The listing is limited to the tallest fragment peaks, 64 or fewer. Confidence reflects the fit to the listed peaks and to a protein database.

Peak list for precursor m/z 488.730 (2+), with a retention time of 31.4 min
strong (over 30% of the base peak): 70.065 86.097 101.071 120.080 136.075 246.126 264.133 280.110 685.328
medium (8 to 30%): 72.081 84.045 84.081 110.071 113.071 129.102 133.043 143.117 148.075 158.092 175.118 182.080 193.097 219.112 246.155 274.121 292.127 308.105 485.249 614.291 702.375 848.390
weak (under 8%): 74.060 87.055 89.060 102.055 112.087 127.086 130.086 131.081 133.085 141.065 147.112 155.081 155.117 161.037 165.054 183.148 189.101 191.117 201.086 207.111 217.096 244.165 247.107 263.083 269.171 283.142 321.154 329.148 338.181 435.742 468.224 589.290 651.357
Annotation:
175.12  y1 +R
338.18  y2 +Y
485.25  y3 +F
614.29  y4 +E
685.33  y5 +A
848.39  y6 +Y
292.13  b2 +[+57.0215]-AY
158.09  y1-NH3
321.15  y2-NH3
468.22  y3-NH3
101.07  a1
264.13  a2
201.09  int AE
84.05  imm E-H2O
102.06  imm E
112.09  imm R-NH3
120.08  imm F
136.08  imm Y
Suggested sequence: [+57.0215]-AYAEFYR [0.85]
Mods: carbamidomethylation on the N-terminus | Formula: C46H61N11O13 | Matched intensity: 44% | Cleavages seen: 6 of 6

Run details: Recorded for this sample: material: liver. Digest: trypsin. Ion dissociation was performed by HCD.